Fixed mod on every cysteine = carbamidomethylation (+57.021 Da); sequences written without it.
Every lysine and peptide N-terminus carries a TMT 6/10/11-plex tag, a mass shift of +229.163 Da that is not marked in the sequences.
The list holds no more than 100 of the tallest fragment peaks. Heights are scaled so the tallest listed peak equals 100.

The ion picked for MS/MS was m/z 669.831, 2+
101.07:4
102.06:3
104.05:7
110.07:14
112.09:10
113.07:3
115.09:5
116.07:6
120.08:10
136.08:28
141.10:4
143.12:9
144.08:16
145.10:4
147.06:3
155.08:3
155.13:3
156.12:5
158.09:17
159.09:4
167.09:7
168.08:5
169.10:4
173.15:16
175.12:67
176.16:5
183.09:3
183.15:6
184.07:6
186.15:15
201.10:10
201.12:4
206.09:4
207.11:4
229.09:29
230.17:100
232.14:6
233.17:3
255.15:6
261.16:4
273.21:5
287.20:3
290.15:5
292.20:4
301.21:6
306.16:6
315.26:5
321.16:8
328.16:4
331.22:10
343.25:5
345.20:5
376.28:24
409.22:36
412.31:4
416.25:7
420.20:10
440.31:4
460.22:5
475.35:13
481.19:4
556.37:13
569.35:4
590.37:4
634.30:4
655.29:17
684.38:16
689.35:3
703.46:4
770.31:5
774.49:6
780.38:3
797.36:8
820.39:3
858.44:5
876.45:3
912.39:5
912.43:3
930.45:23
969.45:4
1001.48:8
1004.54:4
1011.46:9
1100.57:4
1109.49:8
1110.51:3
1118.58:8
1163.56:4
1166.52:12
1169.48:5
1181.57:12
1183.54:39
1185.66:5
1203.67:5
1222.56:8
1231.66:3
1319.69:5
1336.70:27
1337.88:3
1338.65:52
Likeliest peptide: PIEDMDAYR
Probability correct: 99%
Calculated monoisotopic mass: 1337.6488 Da
Intensity explained: 42%
Cleavages seen: 6 of 8
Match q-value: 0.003
Species: Cupriavidus necator
Neutral mass: 1337.647 Da
Peaks accounted for: whole tag = 230.17; y1 = 175.12; parent = 1338.65; y3 = 409.22; immonium Y = 136.08; b6 = 930.45; y1-17 = 158.09; y5 = 655.29; b4 = 684.38; immonium R-17 = 112.09; y2-17 = 321.16; b7 = 1001.48; immonium M = 104.05; y6 = 770.31; b2 = 440.31; b3 = 569.35; a2 = 412.31; b6-18 = 912.43; immonium E = 102.06

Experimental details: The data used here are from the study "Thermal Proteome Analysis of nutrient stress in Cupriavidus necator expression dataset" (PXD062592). Organism(s): Cupriavidus necator H16. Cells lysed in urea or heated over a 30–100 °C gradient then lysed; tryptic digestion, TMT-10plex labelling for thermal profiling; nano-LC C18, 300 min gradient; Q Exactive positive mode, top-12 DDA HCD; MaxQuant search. Sample conditions: strain: H16; material: cells. Proteins were digested with trypsin. Acquisition instrument: Q Exactive. Multiply charged fragments may be listed at their singly charged m/z, since the data were charge-deconvoluted.